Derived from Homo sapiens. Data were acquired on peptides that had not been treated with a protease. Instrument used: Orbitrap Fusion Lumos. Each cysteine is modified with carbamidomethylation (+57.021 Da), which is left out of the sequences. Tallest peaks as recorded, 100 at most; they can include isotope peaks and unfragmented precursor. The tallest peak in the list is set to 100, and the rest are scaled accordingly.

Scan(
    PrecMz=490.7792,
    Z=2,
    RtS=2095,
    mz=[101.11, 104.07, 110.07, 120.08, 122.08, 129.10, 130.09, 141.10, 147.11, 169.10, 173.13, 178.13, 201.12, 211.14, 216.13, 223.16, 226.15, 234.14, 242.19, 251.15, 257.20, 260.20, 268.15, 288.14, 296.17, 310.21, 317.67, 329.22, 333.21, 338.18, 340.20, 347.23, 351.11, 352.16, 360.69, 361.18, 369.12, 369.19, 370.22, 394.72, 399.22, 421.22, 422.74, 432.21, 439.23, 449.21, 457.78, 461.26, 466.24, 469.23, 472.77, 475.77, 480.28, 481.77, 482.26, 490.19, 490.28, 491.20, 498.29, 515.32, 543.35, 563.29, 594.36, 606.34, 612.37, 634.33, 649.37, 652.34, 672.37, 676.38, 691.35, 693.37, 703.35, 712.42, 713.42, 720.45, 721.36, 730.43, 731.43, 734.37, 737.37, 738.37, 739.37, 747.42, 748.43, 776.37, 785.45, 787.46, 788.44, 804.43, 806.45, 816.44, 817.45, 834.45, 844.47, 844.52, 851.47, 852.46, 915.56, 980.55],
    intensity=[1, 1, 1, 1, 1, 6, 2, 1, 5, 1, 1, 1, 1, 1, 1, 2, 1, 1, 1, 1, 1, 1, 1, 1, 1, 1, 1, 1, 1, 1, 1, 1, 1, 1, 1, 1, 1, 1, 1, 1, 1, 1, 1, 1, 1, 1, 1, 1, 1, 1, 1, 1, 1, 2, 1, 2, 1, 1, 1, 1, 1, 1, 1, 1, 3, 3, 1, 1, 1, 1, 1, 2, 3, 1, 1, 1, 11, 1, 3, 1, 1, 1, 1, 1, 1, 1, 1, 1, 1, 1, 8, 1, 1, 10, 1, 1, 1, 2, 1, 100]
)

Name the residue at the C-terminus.
K = lysine.

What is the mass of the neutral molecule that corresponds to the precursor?
The value is 979.544 Da, the product of (m/z − 1.00728) and 2.

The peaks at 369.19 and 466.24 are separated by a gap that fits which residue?
Peak-to-peak difference 97.05; matches proline (P), residue mass 97.05.

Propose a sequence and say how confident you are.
{"(-17.03)-QTRPPASLK": 0.99}

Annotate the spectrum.
101.11 imm. K, 129.10 y1-H2O, 130.09 y1-NH3, 147.11 y1, 201.12 y4-NH3 2+, 242.19 y2-H2O, 260.20 y2, 317.67 b6 2+, 329.22 y3-H2O, 347.23 y3, 352.16 b3-NH3, 361.18 b7 2+, 369.19 b3, 449.21 b4-NH3, 466.24 b4, 481.77 p-H2O 2+, 498.29 y5-NH3, 515.32 y5, 563.29 b5, 594.36 y6-H2O, 606.34 a6, 612.37 y6, 634.33 b6, 693.37 a7, 703.35 b7-H2O, 721.36 b7, 806.45 a8, 816.44 b8-H2O, 834.45 b8, 980.55 p

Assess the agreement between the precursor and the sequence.
By calculation the m/z is 490.7798, which means an error of -1.3 ppm.